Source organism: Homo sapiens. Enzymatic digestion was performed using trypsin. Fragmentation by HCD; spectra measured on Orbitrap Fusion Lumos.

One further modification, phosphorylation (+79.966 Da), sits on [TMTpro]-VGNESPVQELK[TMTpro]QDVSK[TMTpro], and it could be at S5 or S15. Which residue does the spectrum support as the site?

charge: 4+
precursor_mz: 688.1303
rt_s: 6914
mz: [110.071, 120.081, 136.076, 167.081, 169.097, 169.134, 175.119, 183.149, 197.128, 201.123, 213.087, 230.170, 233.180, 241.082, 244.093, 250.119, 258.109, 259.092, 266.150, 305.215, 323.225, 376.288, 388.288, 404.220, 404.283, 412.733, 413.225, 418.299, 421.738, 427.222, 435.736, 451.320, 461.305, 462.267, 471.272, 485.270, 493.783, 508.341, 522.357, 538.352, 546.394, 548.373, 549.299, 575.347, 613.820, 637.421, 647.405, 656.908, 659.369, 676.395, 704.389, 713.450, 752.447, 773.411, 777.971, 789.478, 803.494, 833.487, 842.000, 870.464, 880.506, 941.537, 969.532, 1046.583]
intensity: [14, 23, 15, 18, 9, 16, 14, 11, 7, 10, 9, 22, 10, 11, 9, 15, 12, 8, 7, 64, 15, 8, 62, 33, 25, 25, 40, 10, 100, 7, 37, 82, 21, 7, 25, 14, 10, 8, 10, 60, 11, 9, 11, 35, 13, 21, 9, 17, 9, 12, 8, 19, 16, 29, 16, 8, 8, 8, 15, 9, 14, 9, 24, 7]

S5 is the site: [TMTpro]-VGNES[Phospho]PVQELK[TMTpro]QDVSK[TMTpro]. y2 at 538.352, y3 at 637.421 and y7^2 at 713.450 will fit S5 but will not fit S15.

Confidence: 99%
Annotated peaks: 305.215: tag ion, 376.288: a1, 404.283: b1, 451.320: y1, 461.305: b2, 538.352: y2, 575.347: b3, 637.421: y3, 656.908: y6^2, 676.395: a4, 704.389: b4, 713.450: y7^2, 752.447: y4, 773.411: b5-H3PO4, 777.971: y8^2, 789.478: int LK[TMTpro]QD, 803.494: int QELK[TMTpro], 833.487: y9-NH3^2, 842.000: y9^2, 870.464: b6-H3PO4, 880.506: y5, 969.532: b7-H3PO4